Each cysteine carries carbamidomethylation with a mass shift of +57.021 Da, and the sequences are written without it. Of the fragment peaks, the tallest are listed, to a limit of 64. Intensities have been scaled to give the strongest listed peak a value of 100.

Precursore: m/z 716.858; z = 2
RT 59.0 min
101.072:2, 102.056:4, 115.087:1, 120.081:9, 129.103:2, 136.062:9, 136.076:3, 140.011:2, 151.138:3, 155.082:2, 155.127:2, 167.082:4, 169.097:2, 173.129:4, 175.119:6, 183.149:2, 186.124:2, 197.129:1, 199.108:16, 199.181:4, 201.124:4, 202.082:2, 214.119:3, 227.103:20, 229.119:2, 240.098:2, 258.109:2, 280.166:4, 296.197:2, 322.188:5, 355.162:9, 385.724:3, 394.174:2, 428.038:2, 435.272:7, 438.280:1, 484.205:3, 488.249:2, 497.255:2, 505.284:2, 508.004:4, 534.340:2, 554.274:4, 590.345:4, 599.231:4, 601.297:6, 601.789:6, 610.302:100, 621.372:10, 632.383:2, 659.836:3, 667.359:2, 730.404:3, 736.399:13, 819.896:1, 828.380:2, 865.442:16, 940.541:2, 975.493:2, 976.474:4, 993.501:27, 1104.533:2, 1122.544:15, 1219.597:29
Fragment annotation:
  175.119 y1
  322.188 y2
  435.272 y3
  534.340 y4
  621.372 y5
  736.399 y6
  865.442 y7
  993.501 y8
  497.255 y8^2
  1122.544 y9
  1219.597 y10
  610.302 y10^2
  659.836 y11^2
  214.119 b3
  975.493 y8-H2O
  976.474 y8-NH3
  488.249 y8-H2O^2
  1104.533 y9-H2O
  601.297 y10-H2O^2
  601.789 y10-NH3^2
  186.124 a3
  197.129 internal-VP
  199.108 internal-PE-CO
  227.103 internal-PE
  240.098 internal-EQ-H2O
  258.109 internal-EQ
  355.162 internal-PEQ
  484.205 internal-PEQE
  599.231 internal-PEQED
  101.072 Q immonium
  102.056 E immonium
  120.081 F immonium
Top hit: GGVPEQEDSVLFR
Posterior probability: 0.99
Molecular formula: C62H97N17O22 | Intensity explained: 79% | Protein: Survival motor neuron protein (SMN1, Q16637) | Species: Homo sapiens | Order not fixed by the main ion series: none

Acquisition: Sample species: Homo sapiens. The sample: strain: SH-SY5Y; material: cells; genotype: tetracycline-inducible TrkA expression, induced; treatment: NGF with and without cycloheximide, unstimulated control (SILAC mix); method: Q Exactive, triple SILAC labelling; extract: phosphopeptides, SCX fractionation and TiO2 enrichment; silac time points: 0 min, 120 min, 120 min with cycloheximide; fraction: SCX S01. MS/MS fragmentation: HCD.